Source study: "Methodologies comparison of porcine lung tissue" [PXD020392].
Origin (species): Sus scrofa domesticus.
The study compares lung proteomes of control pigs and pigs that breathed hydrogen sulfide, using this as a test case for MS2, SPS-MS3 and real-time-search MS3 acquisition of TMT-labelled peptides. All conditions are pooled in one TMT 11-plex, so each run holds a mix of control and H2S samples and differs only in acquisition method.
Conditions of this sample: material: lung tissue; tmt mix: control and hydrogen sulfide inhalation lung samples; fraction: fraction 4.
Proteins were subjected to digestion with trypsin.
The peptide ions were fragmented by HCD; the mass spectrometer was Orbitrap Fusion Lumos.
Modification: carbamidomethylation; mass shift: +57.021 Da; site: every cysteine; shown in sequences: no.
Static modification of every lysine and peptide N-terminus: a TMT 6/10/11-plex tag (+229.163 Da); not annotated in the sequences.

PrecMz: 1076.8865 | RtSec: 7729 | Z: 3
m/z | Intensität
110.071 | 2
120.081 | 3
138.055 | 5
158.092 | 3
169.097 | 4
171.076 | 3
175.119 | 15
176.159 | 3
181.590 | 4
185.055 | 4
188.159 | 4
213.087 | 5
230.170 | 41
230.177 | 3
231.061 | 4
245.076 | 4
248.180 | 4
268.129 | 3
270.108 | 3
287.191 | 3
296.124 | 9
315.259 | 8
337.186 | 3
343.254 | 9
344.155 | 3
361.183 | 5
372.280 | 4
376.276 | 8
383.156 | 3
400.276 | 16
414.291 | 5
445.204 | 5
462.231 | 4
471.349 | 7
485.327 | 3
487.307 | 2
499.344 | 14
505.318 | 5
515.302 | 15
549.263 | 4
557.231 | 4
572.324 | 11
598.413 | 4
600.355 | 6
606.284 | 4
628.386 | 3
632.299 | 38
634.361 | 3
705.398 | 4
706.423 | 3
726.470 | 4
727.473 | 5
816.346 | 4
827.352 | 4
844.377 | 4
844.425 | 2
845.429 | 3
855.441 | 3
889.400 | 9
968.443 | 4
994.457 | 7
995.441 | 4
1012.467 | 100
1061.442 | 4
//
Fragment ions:
y1 +R	175.119
y6	706.423
b1 +G	287.191
b2 +L	400.276
b3 +D	515.302
b4 +G	572.324
b7 +P(ox)P(ox)G	855.441
y1-NH3	158.092
a2	372.280
a3	487.307
H immonium	110.071
F immonium	120.081
whole tag	230.170
Sequence: GLDGP(ox)P(ox)GPDGLQGPP(ox)GPPGTSSVAHGFLITR
Certainty: less likely, 15%
Lower-ranked matches: GLDGP(ox)P(ox)GPDGLQGPPGPP(ox)GTSSVAHGFLITR - less likely, 10%; GLDGPP(ox)GPDGLQGPP(ox)GPP(ox)GTSSVAHGFLITR - less likely, 5%
These differ only in where the modification sits.
Observed mass: 3227.638 Da